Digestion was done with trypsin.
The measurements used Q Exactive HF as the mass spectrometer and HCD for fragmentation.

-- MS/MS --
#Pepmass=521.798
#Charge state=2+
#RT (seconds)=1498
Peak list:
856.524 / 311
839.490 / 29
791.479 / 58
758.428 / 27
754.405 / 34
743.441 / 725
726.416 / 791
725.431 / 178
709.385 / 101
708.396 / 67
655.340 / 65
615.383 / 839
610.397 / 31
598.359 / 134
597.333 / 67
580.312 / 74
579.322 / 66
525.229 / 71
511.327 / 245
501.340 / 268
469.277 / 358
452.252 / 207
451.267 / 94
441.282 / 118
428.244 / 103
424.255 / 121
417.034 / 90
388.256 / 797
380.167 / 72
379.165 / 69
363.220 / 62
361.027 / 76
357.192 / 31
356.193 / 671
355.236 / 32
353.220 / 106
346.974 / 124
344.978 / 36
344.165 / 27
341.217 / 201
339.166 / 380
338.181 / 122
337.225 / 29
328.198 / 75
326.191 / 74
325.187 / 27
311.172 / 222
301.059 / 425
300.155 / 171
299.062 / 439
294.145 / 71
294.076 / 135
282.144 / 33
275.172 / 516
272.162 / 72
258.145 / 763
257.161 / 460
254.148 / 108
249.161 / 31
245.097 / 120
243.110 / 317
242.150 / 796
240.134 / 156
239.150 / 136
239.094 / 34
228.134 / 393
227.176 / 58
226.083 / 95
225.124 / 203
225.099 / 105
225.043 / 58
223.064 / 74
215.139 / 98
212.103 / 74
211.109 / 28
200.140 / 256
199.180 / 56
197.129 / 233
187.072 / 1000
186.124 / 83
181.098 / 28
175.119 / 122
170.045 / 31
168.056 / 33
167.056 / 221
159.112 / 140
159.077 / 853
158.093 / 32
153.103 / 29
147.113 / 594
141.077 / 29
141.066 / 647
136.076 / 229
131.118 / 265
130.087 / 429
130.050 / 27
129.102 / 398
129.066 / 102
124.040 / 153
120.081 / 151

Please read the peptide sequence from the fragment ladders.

The precursor ion at m/z 521.798 carries charge 2+, so its neutral mass is 1041.581 Da.

Take water plus a proton (19.018) as the start and read the y series from the C-terminus:
y1 147.113: +128.095 = K
y2 275.172: +128.059 = Q
y3 388.256: +113.084 = L/I
y4 501.340: +113.084 = L/I
y5 615.383: +114.043 = N
y6 743.441: +128.058 = Q
y7 856.524: +113.083 = L/I
Last y ion to whole peptide (MH+): 186.06 = tentatively W, or A + D, or E + G, order unknown

b ladder (N-terminus first), start = proton (1.007):
b ion 187.072: +186.065 = tentatively W, or A + D, or E + G, order unknown
b ion 300.155: +113.083 = L/I
b ion 655.340: +355.185 = an open gap
Whole peptide (MH+, less water) minus the last b ion: 369.24 = an open gap

The steps fix [186.065 Da]LQNLLQK, where a mass stands for residues that they leave open. Mass does not tell L from I, so L stands for either.

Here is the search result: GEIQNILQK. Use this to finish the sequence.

The gap of 186.065 is GE, calculated 186.064.
Whole peptide: calculated 1041.582 Da, measured 1041.581.

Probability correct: 99%
Matched peaks:
187.072: b2
159.077: a2
615.383: y5
388.256: y3
242.150: internal IQ
726.416: y6-NH3
258.145: y2-NH3
743.441: y6
356.193: internal IQN
147.113: y1
275.172: y2
257.161: y2-H2O
130.087: y1-NH3
129.102: y1-H2O
228.134: internal NI
469.277: internal IQNI
243.110: internal QN
856.524: y7
501.340: y4
200.140: internal NI-CO
341.217: internal NIL
300.155: b3
598.359: y5-NH3
272.162: a3
525.229: b5-NH3
655.340: b6
227.176: internal IL
199.180: internal IL-CO
282.144: b3-H2O
355.236: internal ILQ